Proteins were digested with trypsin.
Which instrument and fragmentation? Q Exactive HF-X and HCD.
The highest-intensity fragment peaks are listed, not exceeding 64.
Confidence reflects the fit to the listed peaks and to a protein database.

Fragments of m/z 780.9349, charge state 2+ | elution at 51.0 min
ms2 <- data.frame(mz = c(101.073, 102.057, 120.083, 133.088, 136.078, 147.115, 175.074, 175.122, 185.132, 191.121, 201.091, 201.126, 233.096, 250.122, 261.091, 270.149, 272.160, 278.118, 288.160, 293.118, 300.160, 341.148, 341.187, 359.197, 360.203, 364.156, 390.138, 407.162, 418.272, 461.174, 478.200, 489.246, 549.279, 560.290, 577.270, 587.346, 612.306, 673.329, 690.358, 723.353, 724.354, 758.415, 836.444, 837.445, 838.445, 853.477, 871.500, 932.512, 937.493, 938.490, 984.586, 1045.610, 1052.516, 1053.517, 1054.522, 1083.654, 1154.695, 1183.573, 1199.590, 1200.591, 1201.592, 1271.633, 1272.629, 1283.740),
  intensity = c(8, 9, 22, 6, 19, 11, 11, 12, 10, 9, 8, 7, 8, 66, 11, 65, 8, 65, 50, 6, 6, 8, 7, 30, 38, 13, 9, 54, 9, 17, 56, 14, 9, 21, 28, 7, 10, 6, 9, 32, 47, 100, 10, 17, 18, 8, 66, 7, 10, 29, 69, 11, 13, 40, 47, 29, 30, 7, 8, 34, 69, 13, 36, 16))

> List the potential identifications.
NYEAVILPNESALK
Reliability: 90%

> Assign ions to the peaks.
102.057 Imm-E; 136.078 Imm-Y; 147.115 y_1; 185.132 int. AL; 201.091 int. EA; 250.122 a_2; 261.091 b_2-NH3; 278.118 b_2; 293.118 int. YE; 300.160 int. EAV; 341.148 int. PNE; 364.156 int. YEA; 390.138 b_3-NH3; 407.162 b_3; 418.272 y_4; 461.174 b_4-NH3; 478.200 b_4; 577.270 b_5; 612.306 int. PNESAL; 673.329 b_6-NH3; 690.358 b_6; 758.415 y_7; 871.500 y_8; 984.586 y_9; 1083.654 y_10; 1154.695 y_11; 1283.740 y_12
Further peaks fit a co-eluting peptide: SSLAFDTLYAEGQR (2+), giving 175.074 b_2; 175.122 y_1; 288.160 b_3; 359.197 b_4; 360.203 y_3; 489.246 y_4; 560.290 y_5; 723.353 y_6; 836.444 y_7; 937.493 y_8; 1052.516 y_9; 1199.590 y_10